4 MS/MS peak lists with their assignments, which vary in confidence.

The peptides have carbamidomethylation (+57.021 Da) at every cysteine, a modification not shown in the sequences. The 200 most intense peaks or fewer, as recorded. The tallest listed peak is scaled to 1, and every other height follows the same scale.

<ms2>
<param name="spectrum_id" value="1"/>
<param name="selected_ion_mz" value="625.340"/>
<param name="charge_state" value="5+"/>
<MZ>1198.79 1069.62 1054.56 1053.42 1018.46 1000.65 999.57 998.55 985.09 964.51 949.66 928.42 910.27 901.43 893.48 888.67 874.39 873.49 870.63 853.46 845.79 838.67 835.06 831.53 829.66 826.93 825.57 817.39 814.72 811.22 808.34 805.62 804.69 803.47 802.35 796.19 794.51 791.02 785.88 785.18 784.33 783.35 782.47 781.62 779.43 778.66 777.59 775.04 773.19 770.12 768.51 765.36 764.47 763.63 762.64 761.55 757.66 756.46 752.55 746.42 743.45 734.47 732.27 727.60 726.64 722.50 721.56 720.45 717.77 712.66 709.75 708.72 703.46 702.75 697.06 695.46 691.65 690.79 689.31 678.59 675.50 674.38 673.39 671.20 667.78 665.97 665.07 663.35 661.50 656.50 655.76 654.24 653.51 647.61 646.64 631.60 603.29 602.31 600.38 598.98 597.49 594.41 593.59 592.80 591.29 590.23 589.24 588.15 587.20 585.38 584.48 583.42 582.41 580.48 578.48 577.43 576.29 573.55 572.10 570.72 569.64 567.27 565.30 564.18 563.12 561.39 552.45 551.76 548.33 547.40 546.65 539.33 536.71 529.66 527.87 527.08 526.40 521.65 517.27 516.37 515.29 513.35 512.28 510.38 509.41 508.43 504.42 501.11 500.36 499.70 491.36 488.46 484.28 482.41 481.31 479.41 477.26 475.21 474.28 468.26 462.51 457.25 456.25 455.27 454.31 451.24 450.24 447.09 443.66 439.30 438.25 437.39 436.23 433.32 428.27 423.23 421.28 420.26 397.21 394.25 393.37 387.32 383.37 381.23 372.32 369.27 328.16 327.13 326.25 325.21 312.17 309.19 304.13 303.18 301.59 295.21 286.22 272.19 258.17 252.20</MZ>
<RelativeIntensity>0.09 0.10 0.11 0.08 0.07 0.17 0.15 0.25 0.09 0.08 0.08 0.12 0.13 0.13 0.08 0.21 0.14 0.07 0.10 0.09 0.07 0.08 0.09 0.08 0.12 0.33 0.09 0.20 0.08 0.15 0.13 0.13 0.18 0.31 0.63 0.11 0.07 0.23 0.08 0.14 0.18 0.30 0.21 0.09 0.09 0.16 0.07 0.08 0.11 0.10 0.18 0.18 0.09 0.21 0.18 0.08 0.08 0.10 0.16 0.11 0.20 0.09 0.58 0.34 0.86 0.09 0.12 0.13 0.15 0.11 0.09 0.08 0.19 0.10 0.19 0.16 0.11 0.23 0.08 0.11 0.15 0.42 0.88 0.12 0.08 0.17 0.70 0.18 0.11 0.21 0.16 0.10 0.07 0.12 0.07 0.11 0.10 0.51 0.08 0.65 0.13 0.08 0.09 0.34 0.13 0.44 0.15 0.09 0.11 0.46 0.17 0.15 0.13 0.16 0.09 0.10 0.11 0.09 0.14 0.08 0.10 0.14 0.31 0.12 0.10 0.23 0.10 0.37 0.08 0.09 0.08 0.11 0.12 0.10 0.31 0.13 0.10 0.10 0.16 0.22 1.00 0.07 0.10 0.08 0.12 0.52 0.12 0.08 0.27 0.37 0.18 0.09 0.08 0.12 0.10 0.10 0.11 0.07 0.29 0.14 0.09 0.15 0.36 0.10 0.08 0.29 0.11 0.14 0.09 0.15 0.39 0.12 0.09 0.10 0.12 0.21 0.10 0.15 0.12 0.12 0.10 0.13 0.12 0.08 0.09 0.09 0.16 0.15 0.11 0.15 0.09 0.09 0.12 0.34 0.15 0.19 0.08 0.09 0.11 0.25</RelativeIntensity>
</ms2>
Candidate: ESKEPTQKPSPHPVKPLTAAPVEASPDRK with an M+1 precursor
Confidence: 99%
Formula: C137H225N39O44
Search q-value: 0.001
Interpreted peaks: 515.29 y4 | 673.39 y6 | 726.64 y14^2+ | 802.35 y7 | 732.27 y21^3+ | 602.31 y5 | 590.23 b16^3+ | 674.38 y6 isotope | 499.70 y9^2+ | 592.80 y17^3+ | 303.18 y2 | 826.93 b15-H2O^2+ | 803.47 y7 isotope | 783.35 b7-NH3 | 474.28 b4 | 998.55 y9 | 516.37 y4 isotope | 888.67 y17^2+ | 784.33 b7-NH3 isotope | 327.13 b3-H2O | 999.57 y9 isotope | 901.43 y8 | 928.42 b8 | 603.29 y5 isotope | 1069.62 y10 | 286.22 y2-NH3 or b5^2+ | 475.21 b4 isotope

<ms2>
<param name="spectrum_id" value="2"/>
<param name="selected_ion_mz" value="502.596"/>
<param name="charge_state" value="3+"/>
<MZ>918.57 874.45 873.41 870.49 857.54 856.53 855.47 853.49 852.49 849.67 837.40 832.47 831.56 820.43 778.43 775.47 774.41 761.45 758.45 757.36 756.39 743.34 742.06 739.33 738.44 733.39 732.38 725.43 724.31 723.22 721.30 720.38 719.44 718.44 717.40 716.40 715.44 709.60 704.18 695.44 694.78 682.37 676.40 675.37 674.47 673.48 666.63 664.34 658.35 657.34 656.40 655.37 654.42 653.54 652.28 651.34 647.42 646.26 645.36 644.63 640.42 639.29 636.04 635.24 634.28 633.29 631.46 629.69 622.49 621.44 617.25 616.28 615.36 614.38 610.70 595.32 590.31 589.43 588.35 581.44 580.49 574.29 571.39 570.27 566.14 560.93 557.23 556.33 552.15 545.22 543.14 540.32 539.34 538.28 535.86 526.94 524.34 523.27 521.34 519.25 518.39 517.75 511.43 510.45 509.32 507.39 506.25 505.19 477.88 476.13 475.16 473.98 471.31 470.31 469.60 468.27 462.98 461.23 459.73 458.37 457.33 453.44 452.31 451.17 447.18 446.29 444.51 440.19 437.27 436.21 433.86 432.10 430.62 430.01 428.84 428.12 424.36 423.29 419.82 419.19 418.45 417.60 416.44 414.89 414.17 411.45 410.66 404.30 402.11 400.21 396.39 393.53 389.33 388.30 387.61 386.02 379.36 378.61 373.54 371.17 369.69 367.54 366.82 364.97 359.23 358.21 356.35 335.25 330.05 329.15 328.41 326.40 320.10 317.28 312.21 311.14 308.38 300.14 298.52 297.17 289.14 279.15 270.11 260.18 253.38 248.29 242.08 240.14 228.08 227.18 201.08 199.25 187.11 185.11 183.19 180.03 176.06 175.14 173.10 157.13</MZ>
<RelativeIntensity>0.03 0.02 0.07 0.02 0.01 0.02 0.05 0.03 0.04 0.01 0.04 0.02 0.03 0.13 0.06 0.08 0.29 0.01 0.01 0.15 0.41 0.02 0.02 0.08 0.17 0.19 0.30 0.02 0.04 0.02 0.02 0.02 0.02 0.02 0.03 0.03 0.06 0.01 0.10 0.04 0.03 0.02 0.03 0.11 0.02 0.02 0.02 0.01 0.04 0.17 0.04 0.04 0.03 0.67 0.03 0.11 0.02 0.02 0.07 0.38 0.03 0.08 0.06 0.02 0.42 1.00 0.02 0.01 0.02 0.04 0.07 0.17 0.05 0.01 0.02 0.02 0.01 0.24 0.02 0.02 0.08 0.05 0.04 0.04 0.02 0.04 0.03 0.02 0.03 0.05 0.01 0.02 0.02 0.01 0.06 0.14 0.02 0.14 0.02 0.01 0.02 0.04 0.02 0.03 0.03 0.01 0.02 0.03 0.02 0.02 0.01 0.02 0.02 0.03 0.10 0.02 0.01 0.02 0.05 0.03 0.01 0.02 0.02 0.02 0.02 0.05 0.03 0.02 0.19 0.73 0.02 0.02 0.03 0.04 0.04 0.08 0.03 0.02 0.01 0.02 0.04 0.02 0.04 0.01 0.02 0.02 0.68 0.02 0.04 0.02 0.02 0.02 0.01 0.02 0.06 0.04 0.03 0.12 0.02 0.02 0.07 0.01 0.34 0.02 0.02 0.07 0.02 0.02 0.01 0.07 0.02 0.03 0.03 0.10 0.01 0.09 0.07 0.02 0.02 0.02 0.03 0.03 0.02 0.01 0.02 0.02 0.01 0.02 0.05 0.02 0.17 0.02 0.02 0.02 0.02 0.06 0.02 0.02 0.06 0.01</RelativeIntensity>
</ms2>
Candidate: not identified

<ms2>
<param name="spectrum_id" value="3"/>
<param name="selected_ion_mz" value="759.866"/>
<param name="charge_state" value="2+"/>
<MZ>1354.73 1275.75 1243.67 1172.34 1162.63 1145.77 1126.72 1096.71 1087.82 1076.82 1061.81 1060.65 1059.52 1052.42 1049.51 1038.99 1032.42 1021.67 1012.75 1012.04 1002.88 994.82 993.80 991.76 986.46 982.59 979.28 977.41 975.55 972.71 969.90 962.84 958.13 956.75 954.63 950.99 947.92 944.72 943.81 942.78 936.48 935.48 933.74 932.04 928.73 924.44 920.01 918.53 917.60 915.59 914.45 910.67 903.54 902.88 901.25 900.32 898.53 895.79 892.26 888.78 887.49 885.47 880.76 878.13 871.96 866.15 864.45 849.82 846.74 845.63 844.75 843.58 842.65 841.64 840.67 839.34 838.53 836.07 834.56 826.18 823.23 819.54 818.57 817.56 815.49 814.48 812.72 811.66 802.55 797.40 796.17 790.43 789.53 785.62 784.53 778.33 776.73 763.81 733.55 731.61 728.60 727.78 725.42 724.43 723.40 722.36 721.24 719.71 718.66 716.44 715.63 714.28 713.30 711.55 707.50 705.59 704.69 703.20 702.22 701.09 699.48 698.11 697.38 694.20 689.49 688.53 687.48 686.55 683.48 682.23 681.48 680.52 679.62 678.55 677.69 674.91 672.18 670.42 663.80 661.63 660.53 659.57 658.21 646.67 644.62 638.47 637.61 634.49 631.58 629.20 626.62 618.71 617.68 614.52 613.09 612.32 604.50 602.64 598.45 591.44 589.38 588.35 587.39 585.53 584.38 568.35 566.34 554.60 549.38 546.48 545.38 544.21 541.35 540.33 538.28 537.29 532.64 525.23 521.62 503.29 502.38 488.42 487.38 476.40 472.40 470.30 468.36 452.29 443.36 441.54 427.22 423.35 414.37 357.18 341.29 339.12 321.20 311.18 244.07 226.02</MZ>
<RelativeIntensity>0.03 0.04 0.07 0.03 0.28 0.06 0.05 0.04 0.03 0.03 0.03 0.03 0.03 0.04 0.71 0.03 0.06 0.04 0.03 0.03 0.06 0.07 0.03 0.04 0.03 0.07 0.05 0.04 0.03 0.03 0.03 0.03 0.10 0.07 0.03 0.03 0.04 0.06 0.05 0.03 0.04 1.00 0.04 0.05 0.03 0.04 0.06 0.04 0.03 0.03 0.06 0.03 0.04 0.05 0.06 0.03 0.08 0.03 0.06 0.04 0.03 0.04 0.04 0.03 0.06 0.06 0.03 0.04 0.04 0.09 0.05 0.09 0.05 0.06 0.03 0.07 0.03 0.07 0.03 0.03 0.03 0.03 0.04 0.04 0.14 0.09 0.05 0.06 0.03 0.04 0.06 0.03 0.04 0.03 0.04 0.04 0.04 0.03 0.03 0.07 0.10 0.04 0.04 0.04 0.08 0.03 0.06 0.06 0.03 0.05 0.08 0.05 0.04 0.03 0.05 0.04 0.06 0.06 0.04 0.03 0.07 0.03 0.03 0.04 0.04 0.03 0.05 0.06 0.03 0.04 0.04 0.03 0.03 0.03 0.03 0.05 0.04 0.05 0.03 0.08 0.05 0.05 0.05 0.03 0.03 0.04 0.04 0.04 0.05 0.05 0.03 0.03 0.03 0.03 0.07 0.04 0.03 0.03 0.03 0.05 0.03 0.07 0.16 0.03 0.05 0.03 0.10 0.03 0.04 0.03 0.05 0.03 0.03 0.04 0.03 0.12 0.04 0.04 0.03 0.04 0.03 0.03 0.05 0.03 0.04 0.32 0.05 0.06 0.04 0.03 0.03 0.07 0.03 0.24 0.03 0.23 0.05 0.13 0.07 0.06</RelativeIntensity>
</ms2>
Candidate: (+27.99)-QSIINPDWNFEK
Confidence: 85%
Formula: C69H99N17O22
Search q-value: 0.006
Interpreted peaks: 935.48 y7 | 1049.51 y8 | 470.30 b4 | 1162.63 y9 | 357.18 b3 | 339.12 b3-H2O | 537.29 y4 | 566.34 b5-H2O | 723.40 y5 | 1243.67 b10 | 423.35 y3 | 982.59 b8 | 452.29 b4-H2O | 584.38 b5 | 936.48 y7 isotope | 681.48 b6 | 724.43 y5 isotope | 538.28 y4 isotope

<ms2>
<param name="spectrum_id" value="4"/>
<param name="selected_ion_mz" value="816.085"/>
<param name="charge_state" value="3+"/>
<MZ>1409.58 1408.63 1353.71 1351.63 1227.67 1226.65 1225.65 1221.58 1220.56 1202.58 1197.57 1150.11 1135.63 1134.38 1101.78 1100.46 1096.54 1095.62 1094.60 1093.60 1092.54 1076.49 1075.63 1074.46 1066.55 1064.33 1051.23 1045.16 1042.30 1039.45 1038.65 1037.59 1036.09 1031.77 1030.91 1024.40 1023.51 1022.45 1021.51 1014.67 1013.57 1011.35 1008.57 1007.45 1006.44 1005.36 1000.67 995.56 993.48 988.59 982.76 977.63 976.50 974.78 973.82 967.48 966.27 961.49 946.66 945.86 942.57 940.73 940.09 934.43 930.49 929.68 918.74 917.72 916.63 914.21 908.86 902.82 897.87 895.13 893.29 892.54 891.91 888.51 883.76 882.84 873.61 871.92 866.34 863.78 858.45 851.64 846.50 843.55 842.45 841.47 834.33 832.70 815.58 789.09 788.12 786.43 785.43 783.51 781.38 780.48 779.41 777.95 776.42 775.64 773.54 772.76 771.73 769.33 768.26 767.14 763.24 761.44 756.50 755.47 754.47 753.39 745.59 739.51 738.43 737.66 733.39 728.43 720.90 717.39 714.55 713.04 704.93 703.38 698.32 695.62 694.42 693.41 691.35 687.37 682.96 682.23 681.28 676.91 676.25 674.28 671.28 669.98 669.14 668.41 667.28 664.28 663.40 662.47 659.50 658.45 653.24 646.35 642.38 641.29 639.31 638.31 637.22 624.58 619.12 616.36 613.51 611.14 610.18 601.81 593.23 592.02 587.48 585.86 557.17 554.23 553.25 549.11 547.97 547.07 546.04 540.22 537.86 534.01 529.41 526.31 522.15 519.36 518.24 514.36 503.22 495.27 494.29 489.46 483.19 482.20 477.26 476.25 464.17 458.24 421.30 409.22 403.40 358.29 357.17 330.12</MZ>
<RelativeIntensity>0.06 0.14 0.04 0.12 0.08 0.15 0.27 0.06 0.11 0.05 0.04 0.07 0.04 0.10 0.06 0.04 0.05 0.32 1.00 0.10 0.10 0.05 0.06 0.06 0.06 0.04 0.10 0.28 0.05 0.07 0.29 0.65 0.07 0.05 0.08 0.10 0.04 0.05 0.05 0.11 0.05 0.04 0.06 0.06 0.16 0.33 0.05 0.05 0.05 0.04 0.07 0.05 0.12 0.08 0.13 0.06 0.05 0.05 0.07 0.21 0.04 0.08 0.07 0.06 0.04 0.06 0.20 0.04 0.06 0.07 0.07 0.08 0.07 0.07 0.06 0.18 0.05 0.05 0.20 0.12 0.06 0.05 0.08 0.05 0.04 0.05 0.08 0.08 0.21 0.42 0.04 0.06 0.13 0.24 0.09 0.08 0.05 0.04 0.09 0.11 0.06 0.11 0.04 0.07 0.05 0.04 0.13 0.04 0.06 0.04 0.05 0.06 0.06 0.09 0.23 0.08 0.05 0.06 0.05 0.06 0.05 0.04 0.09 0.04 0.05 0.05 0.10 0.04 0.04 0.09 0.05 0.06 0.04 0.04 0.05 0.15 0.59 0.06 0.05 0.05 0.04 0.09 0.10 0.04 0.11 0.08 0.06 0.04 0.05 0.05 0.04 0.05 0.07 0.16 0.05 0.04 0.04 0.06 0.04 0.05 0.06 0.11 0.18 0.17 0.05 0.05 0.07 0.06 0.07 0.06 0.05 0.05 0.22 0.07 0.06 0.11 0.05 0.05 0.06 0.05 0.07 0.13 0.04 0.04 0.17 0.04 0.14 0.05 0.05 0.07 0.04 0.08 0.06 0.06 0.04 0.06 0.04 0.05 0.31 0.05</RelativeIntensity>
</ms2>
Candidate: DQTHQAPGGLSQMGPVSLFHPLK with an M+1 precursor
Confidence: 99%
Formula: C108H169N31O32S
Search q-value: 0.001
Interpreted peaks: 1094.60 y10 | 1037.59 y9 | 681.28 b6 | 841.47 y7 | 1005.36 b10 | 1095.62 y10 isotope | 357.17 y3 | 1038.65 y9 isotope | 1045.16 b20^2+ | 1225.65 y11 | 754.47 y6 | 547.97 y10^2+ | 842.45 y7 isotope | 918.74 y18^2+ | 610.18 b5 | 601.81 b12-H2O^2+ | 503.22 b10^2+ | 641.29 y5 | 1006.44 b10 isotope | 682.23 b6 isotope | 1226.65 y11 isotope | 1408.63 b14 | 494.29 y4 | 519.36 y9^2+ | 1351.63 b13 | 976.50 b19^2+ | 882.84 y17^2+ | 1220.56 b12 | 667.28 b13-H2O^2+ | 1051.23 y20^2+ | 1092.54 b11 or y21-H2O^2+ | 704.93 b14^2+ | 755.47 y6 isotope | 720.90 y13^2+ | 846.50 b17^2+ | 476.25 y4-H2O | 753.39 b15^2+ | 902.82 b18^2+ | 642.38 y5 isotope | 482.20 b4 | 1409.58 b14 isotope | 1221.58 b12 isotope | 358.29 y3 isotope | 1353.71 y12 | 495.27 y4 isotope

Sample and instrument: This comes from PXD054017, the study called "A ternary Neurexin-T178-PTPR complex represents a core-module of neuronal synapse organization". The study's record names Mus musculus and Rattus norvegicus. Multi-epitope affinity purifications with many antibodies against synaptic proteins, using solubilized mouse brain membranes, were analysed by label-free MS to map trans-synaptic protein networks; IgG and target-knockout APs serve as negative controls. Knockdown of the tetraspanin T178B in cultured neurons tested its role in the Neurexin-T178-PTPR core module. Recorded for this sample: material: brain membrane fraction; treatment: affinity purification with anti-NRX1A; method: Orbitrap Elite, CID top10. Cleavage enzyme: trypsin. Fragment masses are of low resolution, good to about 0.5 m/z.